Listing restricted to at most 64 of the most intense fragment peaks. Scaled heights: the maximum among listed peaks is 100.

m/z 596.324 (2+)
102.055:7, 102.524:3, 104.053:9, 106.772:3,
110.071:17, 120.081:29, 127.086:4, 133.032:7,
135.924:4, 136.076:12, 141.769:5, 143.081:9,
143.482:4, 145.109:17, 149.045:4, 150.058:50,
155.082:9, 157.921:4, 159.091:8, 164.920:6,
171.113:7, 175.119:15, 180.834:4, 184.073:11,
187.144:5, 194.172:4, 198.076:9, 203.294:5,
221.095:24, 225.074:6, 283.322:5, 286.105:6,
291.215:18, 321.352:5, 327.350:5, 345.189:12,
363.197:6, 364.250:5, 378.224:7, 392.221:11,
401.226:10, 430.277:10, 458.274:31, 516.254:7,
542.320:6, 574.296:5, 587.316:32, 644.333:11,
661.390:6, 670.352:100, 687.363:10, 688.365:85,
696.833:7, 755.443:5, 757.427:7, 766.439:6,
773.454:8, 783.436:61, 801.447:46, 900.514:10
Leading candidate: (itraq4)-EAIETIVAAM
P(correct): 99%
Modified residues: an iTRAQ 4-plex tag on the N-terminus; Molecular formula: C49[13C]3H90N11[15N]O17S; Monoisotopic mass: 1190.6339 Da; Share of listed intensity explained: 61%; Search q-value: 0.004; Protein: Guanine nucleotide-binding protein G(s) subunit alpha isoforms XLas (Gnas, Q6R0H7); Protein positions: 840-849; Precursor neutral mass: 1190.633 Da; Cleavage: one end was not made by the enzyme; Order not shown by the fragments: E1-A2
Assigned peaks: Imm-E at 102.06, Imm-M at 104.05, internal AA at 143.08, whole tag at 145.11, y1 at 150.06, internal VA at 171.11, y2 at 221.10, b2 at 345.19, a3 at 430.28, b3 at 458.27, b4 at 587.32, b5-H2O at 670.35, b5 at 688.37, a6 at 773.45, b6-H2O at 783.44, b6 at 801.45, b7 at 900.51

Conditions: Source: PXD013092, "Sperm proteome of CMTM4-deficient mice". The specimen is from Mus musculus. Sample conditions: material: sperm; itraq mix: Cmtm4 knockout and wild type. Digestion was done with trypsin. Instrument: Q Exactive.